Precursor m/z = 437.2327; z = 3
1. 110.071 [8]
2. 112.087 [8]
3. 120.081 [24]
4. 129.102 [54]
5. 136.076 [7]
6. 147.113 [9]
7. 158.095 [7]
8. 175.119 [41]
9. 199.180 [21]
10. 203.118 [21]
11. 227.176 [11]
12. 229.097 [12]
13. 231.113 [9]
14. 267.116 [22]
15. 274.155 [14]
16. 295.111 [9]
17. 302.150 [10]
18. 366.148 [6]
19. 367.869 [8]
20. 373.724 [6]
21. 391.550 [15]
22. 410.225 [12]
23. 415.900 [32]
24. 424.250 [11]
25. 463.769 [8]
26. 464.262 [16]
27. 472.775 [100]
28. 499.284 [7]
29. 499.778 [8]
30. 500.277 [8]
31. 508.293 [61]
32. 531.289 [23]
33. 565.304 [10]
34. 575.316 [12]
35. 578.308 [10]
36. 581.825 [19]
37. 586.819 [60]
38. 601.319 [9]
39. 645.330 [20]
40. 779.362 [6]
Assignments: y1 175.119 | y5++ 373.724 | y6++ 424.250 | y7++ 472.775 | y8++ 508.293 | y9++ 581.825 | b2 295.111 | b3 366.148 | y3-NH3 500.277 | y4-NH3 601.319 | y7-H2O++ 463.769 | y7-NH3++ 464.262 | y8-H2O++ 499.284 | y8-NH3++ 499.778 | b2-CH4SO 231.113 | b3-CH4SO 302.150 | a2 267.116 | prec-CH4SO+++ 415.900 | immonium R-NH3 112.087 | immonium F 120.081
Likeliest peptide: M[Oxidation]FAPTKTWRR
Certainty: 99%
Mods: oxidation on M1; Calculated monoisotopic mass: 1308.6761 Da; Error: +0.1 ppm; Intensity explained: 55%; Bonds covered: 6 of 9; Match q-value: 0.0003; From protein: Large ribosomal subunit protein uL4 (RPL4, P36578); Species: Homo sapiens; Observed mass: 1308.676 Da; Order not fixed by the main ion series: K6-R9

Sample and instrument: The origin of the sample is Homo sapiens. Digestion was done with trypsin. Peptides were fragmented with HCD and the spectra were recorded on Orbitrap Exploris 240.